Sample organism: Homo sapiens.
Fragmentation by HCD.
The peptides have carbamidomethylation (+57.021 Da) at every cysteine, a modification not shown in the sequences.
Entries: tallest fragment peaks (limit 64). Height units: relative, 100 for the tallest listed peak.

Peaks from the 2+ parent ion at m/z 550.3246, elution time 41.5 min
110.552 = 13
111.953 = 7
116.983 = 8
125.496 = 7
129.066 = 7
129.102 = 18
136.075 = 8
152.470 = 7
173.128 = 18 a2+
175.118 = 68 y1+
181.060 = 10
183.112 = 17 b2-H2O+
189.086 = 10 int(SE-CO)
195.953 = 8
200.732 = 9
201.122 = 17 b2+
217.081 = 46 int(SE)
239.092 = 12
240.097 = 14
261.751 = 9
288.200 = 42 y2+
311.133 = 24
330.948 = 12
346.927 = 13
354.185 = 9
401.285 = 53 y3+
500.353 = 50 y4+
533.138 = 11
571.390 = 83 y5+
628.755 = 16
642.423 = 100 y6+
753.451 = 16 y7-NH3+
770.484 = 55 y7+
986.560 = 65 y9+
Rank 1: ISEQAAVLLR 0.99
PTMs: none
Formula: C48H86N14O15
Calculated mass: 1098.6397 Da
Error: -4.6 ppm
Intensity explained: 74%
Protein: Period circadian protein homolog 1 (PER1, O15534)
Location: 234-243
Protein's organism: Homo sapiens
Precursor neutral mass: 1098.635 Da